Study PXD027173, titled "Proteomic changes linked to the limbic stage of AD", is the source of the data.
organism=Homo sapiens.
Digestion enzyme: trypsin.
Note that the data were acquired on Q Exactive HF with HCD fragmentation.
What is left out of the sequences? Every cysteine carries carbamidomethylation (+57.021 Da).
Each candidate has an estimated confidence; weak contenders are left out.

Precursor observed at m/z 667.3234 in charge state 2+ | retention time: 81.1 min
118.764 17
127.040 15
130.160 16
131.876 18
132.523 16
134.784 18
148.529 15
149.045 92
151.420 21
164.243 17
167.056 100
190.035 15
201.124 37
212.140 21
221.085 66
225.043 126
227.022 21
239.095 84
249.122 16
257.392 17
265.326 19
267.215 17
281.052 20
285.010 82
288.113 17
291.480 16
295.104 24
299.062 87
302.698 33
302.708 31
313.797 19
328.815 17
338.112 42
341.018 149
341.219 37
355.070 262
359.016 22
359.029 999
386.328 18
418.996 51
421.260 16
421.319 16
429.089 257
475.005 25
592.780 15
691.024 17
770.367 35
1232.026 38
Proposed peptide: S[Phospho]GIIIGAEGDPPK
Confidence in the match: high, 90%
Alternative assignments: none
Modified residues: phosphorylation on S1
Bond coverage: 3 of 12
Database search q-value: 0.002
Protein: Sodium/calcium exchanger 2 (SLC8A2, Q9UPR5)
Taxon: Homo sapiens
Neutral mass: 1332.632 Da
Order taken from the database: S1-I3, G6-D10, P11-K13
Identified fragments:
341.219 → y3
770.367 → y8
338.112 → b3